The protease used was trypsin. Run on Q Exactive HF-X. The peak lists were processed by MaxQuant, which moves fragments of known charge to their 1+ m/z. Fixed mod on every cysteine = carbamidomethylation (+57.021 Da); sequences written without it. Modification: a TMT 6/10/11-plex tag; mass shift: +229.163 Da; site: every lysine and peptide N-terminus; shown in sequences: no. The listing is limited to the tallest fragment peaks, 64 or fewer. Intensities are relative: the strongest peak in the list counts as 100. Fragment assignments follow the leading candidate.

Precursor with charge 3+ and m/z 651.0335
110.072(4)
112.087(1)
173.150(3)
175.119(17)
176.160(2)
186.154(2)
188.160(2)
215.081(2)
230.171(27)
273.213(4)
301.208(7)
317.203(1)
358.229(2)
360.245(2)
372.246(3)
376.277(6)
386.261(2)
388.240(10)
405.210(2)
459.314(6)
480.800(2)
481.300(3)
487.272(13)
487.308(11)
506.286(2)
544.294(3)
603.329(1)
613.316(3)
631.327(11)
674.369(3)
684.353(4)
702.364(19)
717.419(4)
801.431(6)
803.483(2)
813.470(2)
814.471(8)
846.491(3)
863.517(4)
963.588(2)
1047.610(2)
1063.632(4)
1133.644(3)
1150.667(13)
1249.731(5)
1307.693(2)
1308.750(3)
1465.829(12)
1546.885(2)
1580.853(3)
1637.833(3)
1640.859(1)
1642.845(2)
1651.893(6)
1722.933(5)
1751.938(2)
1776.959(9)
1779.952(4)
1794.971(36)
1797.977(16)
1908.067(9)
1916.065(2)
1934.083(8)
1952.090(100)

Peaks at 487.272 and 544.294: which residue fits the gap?
The distance between the peaks is 57.022, which fits the residue mass of glycine (G), 57.021.

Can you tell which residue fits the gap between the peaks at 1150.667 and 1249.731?
Observed difference: 99.064. Matching residue: valine (V). Residue mass: 99.068.

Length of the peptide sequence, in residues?
Length: 15 residues.

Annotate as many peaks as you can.
- tag ion, 230.17
- b6, 702.36
- y1, 175.12
- y8, 1150.67
- b3, 487.27
- b5, 631.33
- b1, 301.21
- b7, 801.43
- y9, 1249.73
- a1, 273.21
- y5, 863.52
- y7, 1063.63
- b6-H2O, 684.35
- b5-H2O, 613.32
- y5-NH3, 846.49
- b2, 372.25
- y8-NH3, 1133.64
- b4, 544.29
- a6, 674.37
- b12, 1546.89
- y3, 405.21
- a5, 603.33
- imm. R-NH3, 112.09

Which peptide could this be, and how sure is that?
1. AADGSAVSTVTKTER, 99%

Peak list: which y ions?
y1, y3, y5, y7, y8 and y9.

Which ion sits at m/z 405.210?
For m/z 405.210, the assignment is y3: the last 3 residues (TER), charge 1+.

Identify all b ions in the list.
b1, b2, b3, b4, b5, b6, b7 and b12.

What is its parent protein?
Smoothelin (SMTN, P53814), residues 657 to 671.